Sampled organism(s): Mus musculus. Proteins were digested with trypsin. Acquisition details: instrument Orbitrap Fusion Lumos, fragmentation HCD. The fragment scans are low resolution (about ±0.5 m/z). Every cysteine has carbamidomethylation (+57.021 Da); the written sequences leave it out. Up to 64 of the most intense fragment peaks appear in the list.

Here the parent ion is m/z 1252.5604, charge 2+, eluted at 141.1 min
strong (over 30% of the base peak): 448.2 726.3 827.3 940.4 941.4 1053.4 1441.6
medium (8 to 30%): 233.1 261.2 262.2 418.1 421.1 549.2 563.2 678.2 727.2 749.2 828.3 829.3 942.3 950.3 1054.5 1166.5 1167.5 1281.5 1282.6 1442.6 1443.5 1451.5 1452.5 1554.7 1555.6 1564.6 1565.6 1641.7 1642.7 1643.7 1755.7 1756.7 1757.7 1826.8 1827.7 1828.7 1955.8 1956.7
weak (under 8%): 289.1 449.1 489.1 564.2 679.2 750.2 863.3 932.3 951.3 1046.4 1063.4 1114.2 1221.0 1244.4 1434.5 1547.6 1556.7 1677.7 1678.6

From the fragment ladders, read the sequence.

From precursor m/z 1252.5604 and charge 2+, the neutral mass comes to 2503.106 Da.

Start at 19.018 (water plus a proton) and follow the y series from the C-terminus:
y2 262.2: +243.2 = a mass that would fit D + K/Q, or E + N, or G + W, or R + S
y? 448.2: +186.0 = a mass that would fit W, or A + D, or E + G, or S + V
y? 563.2: +115.0 = D
y? 726.3: +163.1 = Y
y? 827.3: +101.0 = T
y? 940.4: +113.1 = L/I
y? 1053.4: +113.0 = L/I
y? 1166.5: +113.1 = L/I
y? 1281.5: +115.0 = D
y? 1441.6: +160.1 = C(+57.02)
y? 1554.7: +113.1 = L/I
y? 1641.7: +87.0 = S
y? 1755.7: +114.0 = N
y? 1826.8: +71.1 = A
y? 1955.8: +129.0 = E
From the end of the y ladder to the whole peptide (MH+): 548.3 = a gap that this step does not resolve

Start at 1.007 (a proton) and follow the b series from the N-terminus:
b2 261.2: +260.2 = a mass that would fit E + M, or F + L/I, or L/I + M(+15.99), or P + Y
b3 421.1: +159.9 = C(+57.02)
b4 549.2: +128.1 = K/Q
b5 678.2: +129.0 = E
b6 749.2: +71.0 = A
b7 863.3: +114.1 = N
b8 950.3: +87.0 = S
b9 1063.4: +113.1 = L/I
b? 1451.5: +388.1 = a gap that this step does not resolve
b? 1564.6: +113.1 = L/I
b? 1677.7: +113.1 = L/I

These steps get as far as <260.2>C(K/Q)EANSLCDLLLTYD<186.0><243.2>, leaving the gaps open. L is written for L/I.

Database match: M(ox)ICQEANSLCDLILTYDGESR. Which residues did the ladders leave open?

260.2 Da is M(ox)I, whose residues add up to 260.119.
186.0 Da is GE, whose residues add up to 186.064.
243.2 Da is SR, whose residues add up to 243.133.
Whole peptide: calculated 2503.103 Da, measured 2503.106.

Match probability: 99%
Fragment ions:
- 940.4: y(8)
- 827.3: y(7)
- 941.4: y(8) 13C
- 726.3: y(6)
- 1441.6: y(12)
- 448.2: y(4)
- 1053.4: y(9)
- 1442.6: y(12) 13C
- 1756.7: y(15) 13C
- 563.2: y(5)
- 1641.7: y(14)
- 828.3: y(7) 13C
- 1827.7: y(16) 13C
- 1642.7: y(14) 13C
- 1755.7: y(15)
- 1826.8: y(16)
- 678.2: b(5)
- 727.2: y(6) 13C
- 1054.5: y(9) 13C
- 421.1: b(3)
- 1555.6: y(13) 13C
- 1554.7: y(13)
- 1166.5: y(10)
- 262.2: y(2)
- 1281.5: y(11)
- 749.2: b(6)
- 1956.7: y(17) 13C
- 233.1: a(2)
- 1167.5: y(10) 13C
- 1282.6: y(11) 13C
- 950.3: b(8)
- 1452.5: b(12) 13C
- 1955.8: y(17)
- 549.2: b(4)
- 1565.6: b(13) 13C
- 1451.5: b(12)
- 1564.6: b(13)
- 261.2: b(2)
- 1063.4: b(9)
- 679.2: b(5) 13C
- 863.3: b(7)
- 1547.6: b(13)-NH3
- 564.2: y(5) 13C
- 1434.5: b(12)-NH3
- 951.3: b(8) 13C
- 1244.4: p-NH3++
- 449.1: y(4) 13C
- 750.2: b(6) 13C
- 1678.6: b(14) 13C
- 1046.4: b(9)-NH3
- 1677.7: b(14)
- 932.3: b(8)-H2O